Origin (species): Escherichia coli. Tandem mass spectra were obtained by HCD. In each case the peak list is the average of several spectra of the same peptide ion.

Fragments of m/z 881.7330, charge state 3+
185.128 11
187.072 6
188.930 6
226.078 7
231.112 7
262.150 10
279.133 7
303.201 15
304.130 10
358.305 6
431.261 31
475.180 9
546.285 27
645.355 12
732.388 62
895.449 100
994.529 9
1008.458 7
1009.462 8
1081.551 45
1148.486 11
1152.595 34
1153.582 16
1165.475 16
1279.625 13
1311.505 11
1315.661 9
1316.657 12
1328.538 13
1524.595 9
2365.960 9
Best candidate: QFN[+0.9840]TGSQTADNYYASVYSVDQGVK
How sure: 0.70
Also possible: QFNTGSQTADN[+0.9840]YYASVYSVDQGVK (prob. 0.20)
The peaks do not settle the modification site.
Source protein: Uncharacterized sulfatase YdeN (ydeN, P77318) | Location: 300-323
Peak labels (first sequence): y8 895.45, y7 732.39, y10 1081.55, y11 1152.60, y4 431.26, y5 546.29, b11 1165.48, y11 M+1 1153.58, y3 303.20, b12 1328.54, y12 M+1 1316.66, y6 645.36, b12-NH3 1311.51, y9 994.53, b4-NH3 475.18, y12 1315.66, internal-AD 187.07